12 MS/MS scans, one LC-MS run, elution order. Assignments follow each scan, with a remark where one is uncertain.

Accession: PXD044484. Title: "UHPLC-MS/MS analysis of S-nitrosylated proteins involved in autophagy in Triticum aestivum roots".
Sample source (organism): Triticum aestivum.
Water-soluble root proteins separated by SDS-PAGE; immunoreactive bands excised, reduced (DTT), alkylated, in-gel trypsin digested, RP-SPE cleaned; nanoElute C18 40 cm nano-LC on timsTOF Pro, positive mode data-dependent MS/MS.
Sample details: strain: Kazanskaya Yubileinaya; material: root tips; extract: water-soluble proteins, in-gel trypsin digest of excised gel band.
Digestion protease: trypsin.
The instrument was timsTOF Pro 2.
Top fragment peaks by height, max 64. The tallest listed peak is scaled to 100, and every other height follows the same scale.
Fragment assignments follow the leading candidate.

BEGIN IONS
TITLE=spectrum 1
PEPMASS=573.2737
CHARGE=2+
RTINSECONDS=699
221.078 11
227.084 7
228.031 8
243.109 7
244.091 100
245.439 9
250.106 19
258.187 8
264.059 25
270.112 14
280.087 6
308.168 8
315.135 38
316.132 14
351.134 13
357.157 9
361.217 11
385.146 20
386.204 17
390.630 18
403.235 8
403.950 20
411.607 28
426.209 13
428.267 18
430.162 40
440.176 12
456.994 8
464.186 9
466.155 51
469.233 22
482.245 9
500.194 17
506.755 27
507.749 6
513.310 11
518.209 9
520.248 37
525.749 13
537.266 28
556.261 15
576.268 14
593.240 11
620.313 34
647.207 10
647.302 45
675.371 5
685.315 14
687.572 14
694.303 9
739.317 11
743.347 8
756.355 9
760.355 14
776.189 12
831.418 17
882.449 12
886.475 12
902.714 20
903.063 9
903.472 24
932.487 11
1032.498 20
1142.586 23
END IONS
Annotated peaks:
| m/z | ion |
|---|---|
| 244.091 | b2 |
| 315.135 | b3 |
| 386.204 | y4-NH3 |
| 403.235 | y4 |
| 430.162 | internal-DENA |
| 506.755 | y10-H2O^2 |
| 647.302 | y6 |
| 743.347 | y7-NH3 |
| 831.418 | y8 |
Best hit: DQAAIDENAAK
Confidence in the match: uncertain, 40%

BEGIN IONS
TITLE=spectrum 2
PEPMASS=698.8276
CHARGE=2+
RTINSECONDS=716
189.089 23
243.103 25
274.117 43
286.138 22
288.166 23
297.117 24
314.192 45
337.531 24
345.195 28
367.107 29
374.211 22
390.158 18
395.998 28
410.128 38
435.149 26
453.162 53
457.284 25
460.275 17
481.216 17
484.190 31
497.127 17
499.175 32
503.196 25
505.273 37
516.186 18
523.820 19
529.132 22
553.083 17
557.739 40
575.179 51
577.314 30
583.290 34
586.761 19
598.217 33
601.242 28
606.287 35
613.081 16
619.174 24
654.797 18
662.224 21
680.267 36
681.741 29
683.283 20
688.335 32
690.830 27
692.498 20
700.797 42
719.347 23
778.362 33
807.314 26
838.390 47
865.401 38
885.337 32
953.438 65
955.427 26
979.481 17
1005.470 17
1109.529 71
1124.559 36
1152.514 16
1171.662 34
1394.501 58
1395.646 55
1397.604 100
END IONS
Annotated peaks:
| m/z | ion |
|---|---|
| 274.117 | b3 |
| 654.797 | y13-NH3^2 |
| 838.390 | y8 |
| 953.438 | y9 |
Best hit: AMAAVDPSHPEGSK
Confidence in the match: outside chance, 35%

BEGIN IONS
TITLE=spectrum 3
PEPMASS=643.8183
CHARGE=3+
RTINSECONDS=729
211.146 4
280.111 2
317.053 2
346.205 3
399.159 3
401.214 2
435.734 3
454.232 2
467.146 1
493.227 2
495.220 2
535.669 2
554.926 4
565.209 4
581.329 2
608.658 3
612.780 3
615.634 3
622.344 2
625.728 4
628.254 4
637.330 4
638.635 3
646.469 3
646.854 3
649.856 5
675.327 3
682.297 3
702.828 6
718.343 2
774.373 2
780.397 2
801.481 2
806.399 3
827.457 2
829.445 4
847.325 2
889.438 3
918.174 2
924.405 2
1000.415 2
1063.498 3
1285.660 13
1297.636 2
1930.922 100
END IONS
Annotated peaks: nothing assigned
Best hit: no reliable match

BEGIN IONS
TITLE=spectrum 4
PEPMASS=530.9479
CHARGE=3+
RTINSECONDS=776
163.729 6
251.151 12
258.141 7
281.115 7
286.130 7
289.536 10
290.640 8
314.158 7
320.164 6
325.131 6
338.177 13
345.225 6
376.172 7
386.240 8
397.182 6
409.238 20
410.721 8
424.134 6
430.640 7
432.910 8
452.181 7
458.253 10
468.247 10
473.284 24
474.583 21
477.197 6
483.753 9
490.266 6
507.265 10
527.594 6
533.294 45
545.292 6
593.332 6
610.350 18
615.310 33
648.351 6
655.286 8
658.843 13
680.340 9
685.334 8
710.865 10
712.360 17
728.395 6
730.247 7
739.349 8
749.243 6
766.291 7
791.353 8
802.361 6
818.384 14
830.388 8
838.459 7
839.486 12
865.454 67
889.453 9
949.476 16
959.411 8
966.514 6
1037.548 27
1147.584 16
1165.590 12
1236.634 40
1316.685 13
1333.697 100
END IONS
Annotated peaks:
| m/z | ion |
|---|---|
| 258.141 | b3 |
| 410.721 | y7-H2O^2 |
| 473.284 | y4 |
| 483.753 | y8^2 |
| 610.350 | y5 |
| 658.843 | y12-NH3^2 |
| 710.865 | y13^2 |
| 838.459 | y7 |
| 949.476 | y8-NH3 |
| 966.514 | y8 |
| 1037.548 | y9 |
| 1147.584 | y10-H2O |
| 1165.590 | y10 |
| 1236.634 | y11 |
| 1316.685 | y12-NH3 |
| 1333.697 | y12 |
Best hit: VASPAQAQEVHANLR
Confidence in the match: secure, 99%
Precursor mass error: -3.5 ppm

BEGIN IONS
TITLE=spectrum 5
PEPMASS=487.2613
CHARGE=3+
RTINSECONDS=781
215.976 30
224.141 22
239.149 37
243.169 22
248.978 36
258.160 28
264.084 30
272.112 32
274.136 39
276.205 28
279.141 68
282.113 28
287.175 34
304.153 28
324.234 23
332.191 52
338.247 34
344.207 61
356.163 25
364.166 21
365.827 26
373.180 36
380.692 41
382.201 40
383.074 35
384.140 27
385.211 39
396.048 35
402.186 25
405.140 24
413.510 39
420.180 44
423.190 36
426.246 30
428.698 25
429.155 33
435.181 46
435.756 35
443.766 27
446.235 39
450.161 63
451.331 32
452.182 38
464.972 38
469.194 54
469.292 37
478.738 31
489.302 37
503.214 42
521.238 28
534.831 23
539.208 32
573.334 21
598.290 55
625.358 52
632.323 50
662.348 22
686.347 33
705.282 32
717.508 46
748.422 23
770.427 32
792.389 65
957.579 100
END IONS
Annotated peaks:
| m/z | ion |
|---|---|
| 356.163 | b4-H2O |
| 443.766 | y8^2 |
| 503.214 | b5 |
| 770.427 | y7-NH3 |
| 957.579 | y9 |
Best hit: TASNEAVQVDIGKK
Confidence in the match: uncertain, 60%

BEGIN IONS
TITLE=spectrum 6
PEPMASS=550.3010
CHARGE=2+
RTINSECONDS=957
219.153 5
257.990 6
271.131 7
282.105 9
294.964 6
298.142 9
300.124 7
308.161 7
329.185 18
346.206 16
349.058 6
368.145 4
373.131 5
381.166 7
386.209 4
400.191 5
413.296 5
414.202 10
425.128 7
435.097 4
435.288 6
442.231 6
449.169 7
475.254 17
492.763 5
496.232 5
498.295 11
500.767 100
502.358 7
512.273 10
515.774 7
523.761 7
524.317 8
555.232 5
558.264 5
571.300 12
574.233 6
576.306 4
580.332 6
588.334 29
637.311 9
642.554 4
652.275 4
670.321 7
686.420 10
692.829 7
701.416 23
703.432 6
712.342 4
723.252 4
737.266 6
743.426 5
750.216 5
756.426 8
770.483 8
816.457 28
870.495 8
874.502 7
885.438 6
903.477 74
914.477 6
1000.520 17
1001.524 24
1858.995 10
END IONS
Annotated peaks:
| m/z | ion |
|---|---|
| 329.185 | y3-NH3 |
| 346.206 | y3 |
| 442.231 | internal-LEQA |
| 475.254 | y4 |
| 500.767 | y9^2 |
| 512.273 | b5 |
| 571.300 | y5-NH3 |
| 588.334 | y5 |
| 701.416 | y6 |
| 816.457 | y7 |
| 903.477 | y8 |
| 1000.520 | y9 |
Best hit: VPSDLLEQAK
Confidence in the match: secure, 99%
Precursor mass error: -4.2 ppm

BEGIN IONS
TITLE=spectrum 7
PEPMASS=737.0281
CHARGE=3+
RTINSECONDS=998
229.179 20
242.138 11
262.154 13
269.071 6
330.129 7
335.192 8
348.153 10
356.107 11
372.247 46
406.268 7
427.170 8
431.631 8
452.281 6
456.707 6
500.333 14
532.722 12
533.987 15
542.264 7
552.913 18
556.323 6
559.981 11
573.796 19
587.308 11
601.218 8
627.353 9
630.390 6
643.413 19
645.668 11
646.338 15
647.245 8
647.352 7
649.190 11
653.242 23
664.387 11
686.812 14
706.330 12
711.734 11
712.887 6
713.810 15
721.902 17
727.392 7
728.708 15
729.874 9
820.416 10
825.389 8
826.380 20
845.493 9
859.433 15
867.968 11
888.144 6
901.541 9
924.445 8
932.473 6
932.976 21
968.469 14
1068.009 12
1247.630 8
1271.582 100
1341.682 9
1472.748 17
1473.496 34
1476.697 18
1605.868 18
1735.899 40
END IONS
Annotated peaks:
| m/z | ion |
|---|---|
| 556.323 | y9-NH3^2 |
| 643.413 | y5 |
| 645.668 | y16^3 |
| 664.387 | y11^2 |
| 712.887 | y12-H2O^2 |
| 721.902 | y12^2 |
| 859.433 | y14-NH3^2 |
| 867.968 | y14^2 |
| 932.473 | y15^2 |
| 1605.868 | y13 |
Best hit: [-17.0265]-QYAEEYDAQDKELVQLKR
Confidence in the match: probable, 90%
Precursor mass error: -3.3 ppm

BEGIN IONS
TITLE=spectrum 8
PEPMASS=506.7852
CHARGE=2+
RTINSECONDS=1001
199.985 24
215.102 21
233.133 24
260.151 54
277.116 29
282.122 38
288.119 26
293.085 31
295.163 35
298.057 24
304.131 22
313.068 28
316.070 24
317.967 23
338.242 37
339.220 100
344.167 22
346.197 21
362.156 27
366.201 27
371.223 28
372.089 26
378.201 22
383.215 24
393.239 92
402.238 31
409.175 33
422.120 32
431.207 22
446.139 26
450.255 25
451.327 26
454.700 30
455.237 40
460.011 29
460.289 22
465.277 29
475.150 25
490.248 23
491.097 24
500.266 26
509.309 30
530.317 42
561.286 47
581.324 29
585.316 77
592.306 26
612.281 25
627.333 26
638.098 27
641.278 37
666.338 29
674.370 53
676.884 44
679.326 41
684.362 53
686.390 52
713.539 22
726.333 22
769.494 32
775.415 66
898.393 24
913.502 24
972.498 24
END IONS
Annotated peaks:
| m/z | ion |
|---|---|
| 215.102 | b2 |
| 913.502 | y8 |
Best hit: VDLPEIQAK
Confidence in the match: probable, 90%
Precursor mass error: -4.2 ppm

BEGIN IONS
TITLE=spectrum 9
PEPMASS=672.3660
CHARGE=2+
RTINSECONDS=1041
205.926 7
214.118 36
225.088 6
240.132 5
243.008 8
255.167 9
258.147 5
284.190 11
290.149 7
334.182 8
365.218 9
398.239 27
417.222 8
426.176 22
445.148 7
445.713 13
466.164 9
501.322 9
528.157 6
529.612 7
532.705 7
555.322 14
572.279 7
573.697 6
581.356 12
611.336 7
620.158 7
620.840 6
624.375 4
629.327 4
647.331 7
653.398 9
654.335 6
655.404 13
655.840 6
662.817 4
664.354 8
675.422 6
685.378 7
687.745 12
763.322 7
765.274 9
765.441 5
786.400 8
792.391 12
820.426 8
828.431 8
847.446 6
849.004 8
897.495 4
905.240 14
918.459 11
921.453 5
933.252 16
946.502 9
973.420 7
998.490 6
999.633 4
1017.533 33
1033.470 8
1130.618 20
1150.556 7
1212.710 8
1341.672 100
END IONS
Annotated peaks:
| m/z | ion |
|---|---|
| 214.118 | b2 |
| 398.239 | b4 |
| 555.322 | y5 |
| 946.502 | y8 |
| 1017.533 | y9 |
| 1130.618 | y10 |
Best hit: NVLAVYEAHLSK
Confidence in the match: probable, 90%
Precursor mass error: -5.2 ppm

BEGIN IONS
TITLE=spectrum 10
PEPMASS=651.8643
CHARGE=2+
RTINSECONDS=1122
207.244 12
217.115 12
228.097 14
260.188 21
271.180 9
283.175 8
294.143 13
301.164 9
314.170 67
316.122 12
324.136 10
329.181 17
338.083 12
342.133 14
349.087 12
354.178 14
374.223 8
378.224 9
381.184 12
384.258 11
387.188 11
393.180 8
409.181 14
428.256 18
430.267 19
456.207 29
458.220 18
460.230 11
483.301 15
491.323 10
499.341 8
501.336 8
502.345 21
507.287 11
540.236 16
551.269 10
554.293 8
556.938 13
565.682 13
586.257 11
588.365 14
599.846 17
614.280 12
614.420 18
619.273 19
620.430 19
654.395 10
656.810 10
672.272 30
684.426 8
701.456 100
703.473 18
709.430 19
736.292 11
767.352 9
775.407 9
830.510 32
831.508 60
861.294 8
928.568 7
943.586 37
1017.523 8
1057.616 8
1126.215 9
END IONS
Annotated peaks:
| m/z | ion |
|---|---|
| 228.097 | b3-H2O |
| 329.181 | internal-TNL |
| 456.207 | b5-NH3 |
| 458.220 | internal-TNLE |
| 501.336 | y4 |
| 614.420 | y5 |
| 672.272 | b7-NH3 |
| 684.426 | y6-NH3 |
| 701.456 | y6 |
| 830.510 | y7 |
| 943.586 | y8 |
| 1057.616 | y9 |
Best hit: GSTNLESIQILK
Confidence in the match: secure, 99%
Precursor mass error: -3.9 ppm

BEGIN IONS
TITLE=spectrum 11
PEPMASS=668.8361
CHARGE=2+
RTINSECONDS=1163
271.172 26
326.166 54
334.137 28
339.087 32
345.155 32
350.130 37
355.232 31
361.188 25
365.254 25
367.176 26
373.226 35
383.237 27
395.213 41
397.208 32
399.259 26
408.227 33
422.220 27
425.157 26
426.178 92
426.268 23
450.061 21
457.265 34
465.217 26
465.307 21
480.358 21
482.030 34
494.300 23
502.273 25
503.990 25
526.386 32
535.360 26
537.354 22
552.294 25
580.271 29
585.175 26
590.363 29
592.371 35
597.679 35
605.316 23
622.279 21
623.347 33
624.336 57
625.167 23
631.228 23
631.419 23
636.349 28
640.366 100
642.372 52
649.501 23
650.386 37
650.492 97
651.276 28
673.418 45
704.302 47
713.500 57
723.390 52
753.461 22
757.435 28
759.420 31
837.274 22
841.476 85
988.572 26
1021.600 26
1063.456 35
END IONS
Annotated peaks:
| m/z | ion |
|---|---|
| 350.130 | b3 |
| 623.347 | y6-NH3 |
| 640.366 | y6 |
| 753.461 | y7 |
Best hit: YGEFSLPEVAPK
Confidence in the match: probable, 90%
Precursor mass error: -10.0 ppm

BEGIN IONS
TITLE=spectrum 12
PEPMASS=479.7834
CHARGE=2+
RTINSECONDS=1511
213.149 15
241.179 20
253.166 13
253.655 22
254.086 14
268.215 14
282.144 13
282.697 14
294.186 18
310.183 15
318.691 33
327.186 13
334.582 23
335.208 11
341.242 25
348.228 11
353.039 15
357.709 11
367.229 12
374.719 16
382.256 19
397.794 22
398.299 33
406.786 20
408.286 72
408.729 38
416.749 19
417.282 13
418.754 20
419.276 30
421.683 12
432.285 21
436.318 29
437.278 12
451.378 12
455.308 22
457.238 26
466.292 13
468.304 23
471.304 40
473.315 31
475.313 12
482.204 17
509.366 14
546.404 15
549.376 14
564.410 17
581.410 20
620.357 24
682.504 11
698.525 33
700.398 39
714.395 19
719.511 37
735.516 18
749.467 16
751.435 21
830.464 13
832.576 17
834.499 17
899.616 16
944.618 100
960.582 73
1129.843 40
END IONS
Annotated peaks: nothing assigned
Best hit: no peptide assigned